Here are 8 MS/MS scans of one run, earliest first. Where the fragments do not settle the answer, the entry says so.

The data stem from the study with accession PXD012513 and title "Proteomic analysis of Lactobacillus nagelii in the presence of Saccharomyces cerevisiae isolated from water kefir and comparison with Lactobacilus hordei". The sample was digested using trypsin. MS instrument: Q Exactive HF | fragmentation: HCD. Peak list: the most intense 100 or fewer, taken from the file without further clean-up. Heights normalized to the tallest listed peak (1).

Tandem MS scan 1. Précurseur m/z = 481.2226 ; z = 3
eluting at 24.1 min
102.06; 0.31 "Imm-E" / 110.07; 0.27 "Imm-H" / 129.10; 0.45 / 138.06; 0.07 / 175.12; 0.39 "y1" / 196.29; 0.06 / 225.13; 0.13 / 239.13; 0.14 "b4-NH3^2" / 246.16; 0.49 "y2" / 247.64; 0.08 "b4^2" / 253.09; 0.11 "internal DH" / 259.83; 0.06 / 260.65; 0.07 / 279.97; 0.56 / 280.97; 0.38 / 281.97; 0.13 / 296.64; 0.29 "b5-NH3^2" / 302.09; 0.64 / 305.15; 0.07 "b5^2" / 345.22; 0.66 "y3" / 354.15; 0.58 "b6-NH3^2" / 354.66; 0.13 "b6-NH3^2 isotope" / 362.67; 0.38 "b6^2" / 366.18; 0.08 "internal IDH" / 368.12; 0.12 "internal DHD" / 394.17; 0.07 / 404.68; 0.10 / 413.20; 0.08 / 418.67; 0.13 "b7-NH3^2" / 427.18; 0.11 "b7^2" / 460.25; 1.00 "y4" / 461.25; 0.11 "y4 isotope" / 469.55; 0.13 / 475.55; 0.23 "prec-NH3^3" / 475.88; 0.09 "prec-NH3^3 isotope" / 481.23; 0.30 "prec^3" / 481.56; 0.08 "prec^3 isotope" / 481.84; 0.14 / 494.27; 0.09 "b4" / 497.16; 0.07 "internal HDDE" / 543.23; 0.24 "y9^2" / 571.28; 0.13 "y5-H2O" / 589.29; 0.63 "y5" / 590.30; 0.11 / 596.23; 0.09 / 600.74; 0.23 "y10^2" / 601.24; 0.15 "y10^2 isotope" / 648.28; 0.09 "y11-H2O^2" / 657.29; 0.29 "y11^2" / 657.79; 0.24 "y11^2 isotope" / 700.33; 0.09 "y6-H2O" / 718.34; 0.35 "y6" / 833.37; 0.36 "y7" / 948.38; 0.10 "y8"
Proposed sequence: KIDHDDEEDVAR
Match confidence: very high, 99%
Cleavages seen: 11 of 11

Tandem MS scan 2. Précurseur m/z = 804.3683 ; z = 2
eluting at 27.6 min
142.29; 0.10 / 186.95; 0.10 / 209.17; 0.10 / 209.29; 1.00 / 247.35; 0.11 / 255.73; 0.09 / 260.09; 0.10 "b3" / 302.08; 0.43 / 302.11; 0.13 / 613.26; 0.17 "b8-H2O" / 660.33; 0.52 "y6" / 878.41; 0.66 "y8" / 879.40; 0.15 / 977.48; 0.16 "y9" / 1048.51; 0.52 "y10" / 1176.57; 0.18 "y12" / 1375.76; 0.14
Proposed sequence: SDGTAGAAVAM[+15.9949]PNNSTK
Match confidence: high, 90%
Cleavages seen: 6 of 16

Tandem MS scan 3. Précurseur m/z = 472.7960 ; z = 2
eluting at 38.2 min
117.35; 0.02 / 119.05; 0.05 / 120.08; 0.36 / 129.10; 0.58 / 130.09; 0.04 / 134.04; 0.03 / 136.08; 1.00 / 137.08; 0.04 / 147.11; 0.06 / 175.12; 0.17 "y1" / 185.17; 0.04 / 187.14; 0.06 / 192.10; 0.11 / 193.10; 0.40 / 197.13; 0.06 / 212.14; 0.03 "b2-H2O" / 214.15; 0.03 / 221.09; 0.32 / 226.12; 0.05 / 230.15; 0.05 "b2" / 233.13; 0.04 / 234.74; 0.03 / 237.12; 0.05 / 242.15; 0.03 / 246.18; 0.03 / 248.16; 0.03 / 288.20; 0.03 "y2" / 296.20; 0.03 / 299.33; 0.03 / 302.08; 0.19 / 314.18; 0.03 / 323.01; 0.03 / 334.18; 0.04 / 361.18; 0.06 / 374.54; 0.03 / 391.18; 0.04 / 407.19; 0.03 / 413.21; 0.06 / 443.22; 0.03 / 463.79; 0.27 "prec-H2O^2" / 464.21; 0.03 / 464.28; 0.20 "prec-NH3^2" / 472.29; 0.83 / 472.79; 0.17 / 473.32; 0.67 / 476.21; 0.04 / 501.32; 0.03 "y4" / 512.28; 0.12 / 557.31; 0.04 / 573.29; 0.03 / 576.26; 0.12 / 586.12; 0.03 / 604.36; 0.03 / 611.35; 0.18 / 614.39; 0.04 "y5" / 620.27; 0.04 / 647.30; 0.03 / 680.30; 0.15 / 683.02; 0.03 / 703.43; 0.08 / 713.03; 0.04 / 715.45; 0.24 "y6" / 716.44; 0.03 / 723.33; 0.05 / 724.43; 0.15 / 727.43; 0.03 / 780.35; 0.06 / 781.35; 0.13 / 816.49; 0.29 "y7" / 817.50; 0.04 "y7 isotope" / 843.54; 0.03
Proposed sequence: KTTIVNIR
Match confidence: very high, 99%
Cleavages seen: 6 of 7
Another precursor seems to contribute: GYLVVHEK (2+), giving y1 147.11, b2 221.09, b3 334.18, y3 413.21, y4 512.28, y5 611.35, y6 724.43

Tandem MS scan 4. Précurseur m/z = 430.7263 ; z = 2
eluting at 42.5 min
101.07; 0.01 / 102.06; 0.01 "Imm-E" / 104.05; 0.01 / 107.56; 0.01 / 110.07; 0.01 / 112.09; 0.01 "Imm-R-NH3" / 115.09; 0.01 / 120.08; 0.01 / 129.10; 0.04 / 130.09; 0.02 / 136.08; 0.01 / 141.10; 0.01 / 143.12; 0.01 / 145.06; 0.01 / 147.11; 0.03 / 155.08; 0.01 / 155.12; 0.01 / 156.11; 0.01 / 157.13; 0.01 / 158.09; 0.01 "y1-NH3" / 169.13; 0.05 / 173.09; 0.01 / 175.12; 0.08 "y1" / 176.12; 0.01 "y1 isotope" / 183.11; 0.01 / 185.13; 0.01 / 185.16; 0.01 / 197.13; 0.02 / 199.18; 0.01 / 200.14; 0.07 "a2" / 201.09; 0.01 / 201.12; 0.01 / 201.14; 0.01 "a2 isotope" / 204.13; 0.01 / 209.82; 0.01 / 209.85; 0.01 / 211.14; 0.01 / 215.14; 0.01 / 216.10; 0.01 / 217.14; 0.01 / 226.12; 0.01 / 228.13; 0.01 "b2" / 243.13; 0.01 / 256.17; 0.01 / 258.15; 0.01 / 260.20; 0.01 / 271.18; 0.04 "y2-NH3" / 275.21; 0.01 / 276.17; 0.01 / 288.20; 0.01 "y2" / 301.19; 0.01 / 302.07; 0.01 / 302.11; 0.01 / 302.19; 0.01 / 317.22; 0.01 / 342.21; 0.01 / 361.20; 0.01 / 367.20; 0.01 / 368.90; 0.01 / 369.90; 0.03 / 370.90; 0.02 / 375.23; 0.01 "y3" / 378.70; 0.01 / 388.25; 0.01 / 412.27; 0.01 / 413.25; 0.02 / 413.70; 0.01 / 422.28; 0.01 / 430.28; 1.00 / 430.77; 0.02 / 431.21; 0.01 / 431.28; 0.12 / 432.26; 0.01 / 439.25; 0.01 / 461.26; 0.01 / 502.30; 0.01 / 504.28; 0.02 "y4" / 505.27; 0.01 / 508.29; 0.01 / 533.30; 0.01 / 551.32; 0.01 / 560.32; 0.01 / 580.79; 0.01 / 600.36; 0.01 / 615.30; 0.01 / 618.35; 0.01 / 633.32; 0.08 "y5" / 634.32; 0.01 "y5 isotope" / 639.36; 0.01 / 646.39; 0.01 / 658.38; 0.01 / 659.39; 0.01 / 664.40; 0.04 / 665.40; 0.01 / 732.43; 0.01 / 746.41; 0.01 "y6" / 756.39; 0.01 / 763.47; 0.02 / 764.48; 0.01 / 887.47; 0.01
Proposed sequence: NIEESIR
Match confidence: moderate, 75%
Also possible: NIEESLR [very low, 15%]
Another precursor seems to contribute: MGSETFHNLQK (3+), giving y1 147.11, y3 388.25, y4 502.30, y5 639.36, y7 887.47

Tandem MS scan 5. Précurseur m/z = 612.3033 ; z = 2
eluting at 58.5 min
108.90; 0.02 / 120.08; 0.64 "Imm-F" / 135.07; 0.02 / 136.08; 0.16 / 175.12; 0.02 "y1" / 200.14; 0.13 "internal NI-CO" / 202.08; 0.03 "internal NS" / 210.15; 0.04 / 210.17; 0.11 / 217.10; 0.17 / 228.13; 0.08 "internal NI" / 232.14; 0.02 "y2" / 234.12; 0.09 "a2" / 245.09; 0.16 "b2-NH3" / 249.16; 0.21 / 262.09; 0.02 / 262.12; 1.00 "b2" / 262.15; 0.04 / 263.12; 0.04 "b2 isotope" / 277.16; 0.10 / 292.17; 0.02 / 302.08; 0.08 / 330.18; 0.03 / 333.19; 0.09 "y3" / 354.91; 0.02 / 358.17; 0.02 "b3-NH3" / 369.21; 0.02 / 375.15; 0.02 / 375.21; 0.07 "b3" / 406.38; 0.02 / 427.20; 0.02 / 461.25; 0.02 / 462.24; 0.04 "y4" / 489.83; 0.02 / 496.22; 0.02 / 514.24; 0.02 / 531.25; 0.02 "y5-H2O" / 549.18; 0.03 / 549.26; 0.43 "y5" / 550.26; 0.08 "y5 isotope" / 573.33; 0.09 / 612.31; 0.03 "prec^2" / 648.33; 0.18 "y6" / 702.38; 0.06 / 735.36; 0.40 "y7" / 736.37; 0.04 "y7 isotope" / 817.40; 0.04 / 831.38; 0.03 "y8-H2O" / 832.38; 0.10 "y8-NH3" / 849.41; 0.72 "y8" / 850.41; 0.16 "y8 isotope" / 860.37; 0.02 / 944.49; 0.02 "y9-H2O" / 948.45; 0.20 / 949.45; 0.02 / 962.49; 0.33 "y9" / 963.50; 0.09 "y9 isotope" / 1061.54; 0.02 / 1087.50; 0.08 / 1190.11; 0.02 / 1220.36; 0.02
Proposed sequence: FNINSVSETGR
Match confidence: very high, 99%
Cleavages seen: 9 of 10

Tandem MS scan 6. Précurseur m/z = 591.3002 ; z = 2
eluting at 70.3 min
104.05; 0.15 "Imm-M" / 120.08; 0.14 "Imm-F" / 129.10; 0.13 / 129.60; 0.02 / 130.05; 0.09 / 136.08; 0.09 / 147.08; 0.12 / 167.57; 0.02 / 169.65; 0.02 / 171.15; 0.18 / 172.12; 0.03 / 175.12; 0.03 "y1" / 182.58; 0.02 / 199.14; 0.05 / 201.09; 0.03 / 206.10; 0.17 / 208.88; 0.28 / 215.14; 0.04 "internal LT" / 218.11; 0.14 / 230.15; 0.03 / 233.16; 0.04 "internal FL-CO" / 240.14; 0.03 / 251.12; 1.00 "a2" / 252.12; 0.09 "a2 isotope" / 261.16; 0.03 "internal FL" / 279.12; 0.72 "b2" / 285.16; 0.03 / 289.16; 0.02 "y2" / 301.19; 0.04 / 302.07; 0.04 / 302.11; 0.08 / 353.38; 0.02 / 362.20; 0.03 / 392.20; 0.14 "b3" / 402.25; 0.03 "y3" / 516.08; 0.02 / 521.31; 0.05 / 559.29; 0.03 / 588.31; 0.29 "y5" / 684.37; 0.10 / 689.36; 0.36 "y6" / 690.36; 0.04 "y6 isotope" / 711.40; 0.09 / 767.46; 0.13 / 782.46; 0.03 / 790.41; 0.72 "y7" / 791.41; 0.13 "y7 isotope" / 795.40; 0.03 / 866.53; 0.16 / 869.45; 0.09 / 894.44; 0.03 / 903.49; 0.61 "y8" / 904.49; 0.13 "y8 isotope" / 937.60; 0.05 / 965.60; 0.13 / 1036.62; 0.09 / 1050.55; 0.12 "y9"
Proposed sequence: MFLTTGEINR
Match confidence: very high, 99%
Cleavages seen: 8 of 9

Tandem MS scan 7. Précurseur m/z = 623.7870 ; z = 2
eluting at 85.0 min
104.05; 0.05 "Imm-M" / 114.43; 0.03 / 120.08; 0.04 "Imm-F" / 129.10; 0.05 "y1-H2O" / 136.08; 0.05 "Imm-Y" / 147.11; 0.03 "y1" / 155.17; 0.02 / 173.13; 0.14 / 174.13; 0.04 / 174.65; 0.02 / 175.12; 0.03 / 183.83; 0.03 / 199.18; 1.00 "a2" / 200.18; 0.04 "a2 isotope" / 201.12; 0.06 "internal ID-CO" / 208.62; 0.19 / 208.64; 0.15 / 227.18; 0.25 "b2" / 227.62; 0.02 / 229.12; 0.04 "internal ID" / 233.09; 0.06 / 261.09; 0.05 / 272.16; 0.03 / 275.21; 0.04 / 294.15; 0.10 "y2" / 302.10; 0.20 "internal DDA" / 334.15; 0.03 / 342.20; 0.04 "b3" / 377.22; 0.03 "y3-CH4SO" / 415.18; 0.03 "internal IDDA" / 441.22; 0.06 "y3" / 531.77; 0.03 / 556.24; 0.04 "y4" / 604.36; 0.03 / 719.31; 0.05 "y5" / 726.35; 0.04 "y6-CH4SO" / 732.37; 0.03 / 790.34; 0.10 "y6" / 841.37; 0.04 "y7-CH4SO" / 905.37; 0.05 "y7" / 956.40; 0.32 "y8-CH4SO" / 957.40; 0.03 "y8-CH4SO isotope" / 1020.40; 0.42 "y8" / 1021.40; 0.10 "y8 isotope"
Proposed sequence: LIDDAYDFM[+15.9949]K
Match confidence: very high, 99%
Cleavages seen: 8 of 9

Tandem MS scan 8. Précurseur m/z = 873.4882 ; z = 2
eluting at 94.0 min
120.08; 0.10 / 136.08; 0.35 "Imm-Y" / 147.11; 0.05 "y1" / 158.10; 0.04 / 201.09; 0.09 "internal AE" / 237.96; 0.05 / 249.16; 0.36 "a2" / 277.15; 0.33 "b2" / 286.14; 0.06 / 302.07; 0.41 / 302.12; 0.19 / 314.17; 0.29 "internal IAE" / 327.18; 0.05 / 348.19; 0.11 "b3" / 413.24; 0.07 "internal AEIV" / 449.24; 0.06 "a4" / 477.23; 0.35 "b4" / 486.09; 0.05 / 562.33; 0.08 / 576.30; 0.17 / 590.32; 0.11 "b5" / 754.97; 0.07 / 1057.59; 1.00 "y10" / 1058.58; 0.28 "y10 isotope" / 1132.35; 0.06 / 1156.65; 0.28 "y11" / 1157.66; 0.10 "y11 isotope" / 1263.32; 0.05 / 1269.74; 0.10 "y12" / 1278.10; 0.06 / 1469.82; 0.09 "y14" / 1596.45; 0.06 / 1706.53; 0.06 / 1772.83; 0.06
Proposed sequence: YIAEIVPLNSEVIGTK
Match confidence: high, 90%
Cleavages seen: 6 of 15